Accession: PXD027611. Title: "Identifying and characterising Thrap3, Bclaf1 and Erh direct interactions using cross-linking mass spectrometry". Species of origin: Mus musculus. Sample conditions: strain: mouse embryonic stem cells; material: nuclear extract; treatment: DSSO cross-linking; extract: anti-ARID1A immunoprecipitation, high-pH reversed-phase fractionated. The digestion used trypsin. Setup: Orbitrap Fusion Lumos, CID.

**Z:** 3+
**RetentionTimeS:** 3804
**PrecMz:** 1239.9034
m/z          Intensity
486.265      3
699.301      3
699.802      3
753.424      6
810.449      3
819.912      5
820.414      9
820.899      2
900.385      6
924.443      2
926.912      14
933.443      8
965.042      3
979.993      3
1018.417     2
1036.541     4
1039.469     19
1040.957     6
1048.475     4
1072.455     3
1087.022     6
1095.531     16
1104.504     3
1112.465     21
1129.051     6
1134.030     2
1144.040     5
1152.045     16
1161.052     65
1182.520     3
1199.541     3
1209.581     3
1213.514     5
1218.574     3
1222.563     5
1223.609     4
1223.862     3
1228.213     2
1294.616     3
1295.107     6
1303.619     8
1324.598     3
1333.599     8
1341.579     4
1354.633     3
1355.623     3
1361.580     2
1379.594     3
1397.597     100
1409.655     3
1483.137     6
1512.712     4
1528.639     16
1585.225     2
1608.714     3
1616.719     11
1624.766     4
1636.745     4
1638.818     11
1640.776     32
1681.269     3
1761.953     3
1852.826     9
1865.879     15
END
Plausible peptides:
1. VRTEPGIGPEGNM(+15.99)GTGAPQPNLMPSTPDSGM(+15.99)YSPSR	very likely
Modifications: oxidation on M13 and oxidation on M31; Molecular formula: C154H245N45O56S3; Monoisotopic mass: 3716.6869 Da; Cleavages seen: 15 of 35; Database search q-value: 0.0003; Protein: AT-rich interactive domain-containing protein 1A (Arid1a, A2BH40); Species: Mus musculus; Measured neutral mass: 3716.688 Da
Annotation: 486.265 [b4], 699.301 [y13++], 699.802 [y13++ iso1], 753.424 [b7], 810.449 [b8], 900.385 [y8], 924.443 [b19-H2O++], 926.912 [y17++], 933.443 [b19++], 1036.541 [b10], 1039.469 [y19++], 1048.475 [y10-CH4SO], 1087.022 [b22-NH3++], 1095.531 [b22++], 1112.465 [y10], 1152.045 [b23-H2O++], 1161.052 [b23++], 1182.520 [y23++], 1209.581 [b24++], 1213.514 [y11], 1218.574 [p-CH4SO+++], 1294.616 [b26-H2O++], 1295.107 [b26-NH3++], 1303.619 [b26++], 1333.599 [y13-CH4SO], 1341.579 [y26++], 1354.633 [b13], 1379.594 [y13-H2O], 1397.597 [y13], 1409.655 [b28++], 1483.137 [y29++], 1512.712 [b15], 1528.639 [y14], 1616.719 [y32++], 1636.745 [b32++], 1640.776 [b17], 1852.826 [y17], 1865.879 [b19]